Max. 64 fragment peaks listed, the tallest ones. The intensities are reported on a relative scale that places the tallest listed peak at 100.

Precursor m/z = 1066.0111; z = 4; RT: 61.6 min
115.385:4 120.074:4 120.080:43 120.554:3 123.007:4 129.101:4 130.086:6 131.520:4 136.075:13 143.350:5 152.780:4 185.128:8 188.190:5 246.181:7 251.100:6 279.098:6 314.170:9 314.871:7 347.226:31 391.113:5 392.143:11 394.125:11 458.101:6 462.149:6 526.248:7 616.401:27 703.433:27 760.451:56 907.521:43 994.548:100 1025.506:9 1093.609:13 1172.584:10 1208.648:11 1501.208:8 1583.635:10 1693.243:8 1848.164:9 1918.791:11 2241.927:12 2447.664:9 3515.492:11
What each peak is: 246.181 [y2 +VK], 347.226 [y3 +T], 616.401 [y6 +GVL], 703.433 [y7 +S], 760.451 [y8 +G], 907.521 [y9 +F], 994.548 [y10 +S], 1093.609 [y11 +V], 1208.648 [y12 +D], 185.128 [b2 +LA], 314.170 [b3 +E], 129.101 [y1-H2O], 130.086 [y1-NH3], 526.248 [b5-H2O], 1025.506 [b10-H2O], 251.100 [int DY-CO], 279.098 [int DY], 392.143 [int FED], 394.125 [int DYD], 120.080 [F immonium], 136.075 [Y immonium]
Possible sequences:
  LAEETLDSLAEFFEDLADKPYTFEDYDVSFGSGVLTVK (0.90)
Formula: C195H286N40O67 | Calculated monoisotopic mass: 4260.0202 Da | Error: -1.2 ppm | Matched intensity: 76% | Bonds covered: 11 of 37 | Protein: Frataxin, mitochondrial (FXN, Q16595) | Taxon: Homo sapiens | Stretches of unproven order: L1-A2, E4-Y26, G33-L35, V37-K38

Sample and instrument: organism=Homo sapiens. Proteins were subjected to digestion with trypsin. The spectra were recorded with HCD fragmentation.